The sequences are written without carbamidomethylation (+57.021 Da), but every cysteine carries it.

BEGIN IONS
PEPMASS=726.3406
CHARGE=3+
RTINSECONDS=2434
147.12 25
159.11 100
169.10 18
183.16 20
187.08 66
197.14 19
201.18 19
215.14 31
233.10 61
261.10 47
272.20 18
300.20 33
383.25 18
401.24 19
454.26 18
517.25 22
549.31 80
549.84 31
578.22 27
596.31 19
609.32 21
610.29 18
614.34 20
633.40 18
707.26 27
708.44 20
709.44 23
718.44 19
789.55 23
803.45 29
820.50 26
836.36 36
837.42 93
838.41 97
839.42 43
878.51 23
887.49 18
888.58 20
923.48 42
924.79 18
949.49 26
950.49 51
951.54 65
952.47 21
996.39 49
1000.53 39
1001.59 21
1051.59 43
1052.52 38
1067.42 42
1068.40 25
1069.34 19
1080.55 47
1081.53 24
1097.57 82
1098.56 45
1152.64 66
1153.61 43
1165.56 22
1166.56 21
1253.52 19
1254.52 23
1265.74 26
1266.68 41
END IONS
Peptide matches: {"LPYGYDELEPYIDTETMK": "90%"}
Modified residues: none
Molecular formula: C99H145N19O34S
Calculated mass: 2175.9922 Da
Intensity explained: 39%
Bond coverage: 9 of 17
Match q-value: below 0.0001
Source protein: Superoxide dismutase (Nmar_0729, A9A4D6)
Residues: 9-26
Precursor neutral mass: 2176.000 Da
Peak annotations: 147.12 -> y1; 183.16 -> a2; 549.31 -> y9++; 609.32 -> y5; 707.26 -> y6-NH3; 709.44 -> b6; 718.44 -> b12-H2O++; 820.50 -> b7-H2O or y7-NH3; 837.42 -> y7; 838.41 -> b7; 839.42 -> b7 isotope; 950.49 -> b16++; 951.54 -> b8; 952.47 -> b8 isotope; 1000.53 -> y8; 1001.59 -> y8 isotope; 1080.55 -> b9; 1081.53 -> b9 isotope; 1097.57 -> y9; 1098.56 -> y9 isotope

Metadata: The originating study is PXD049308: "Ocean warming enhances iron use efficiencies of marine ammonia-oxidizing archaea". In terms of species, the sample is from Nitrosopumilus maritimus SCM1. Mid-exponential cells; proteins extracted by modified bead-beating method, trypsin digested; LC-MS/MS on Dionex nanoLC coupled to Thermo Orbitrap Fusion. The sample: strain: SCM1; material: whole cells; medium: trace metal clean medium with 1 mM ammonia. Protease: trypsin. Data were collected on Orbitrap Fusion. Expect fragment mass errors of up to 0.5 m/z.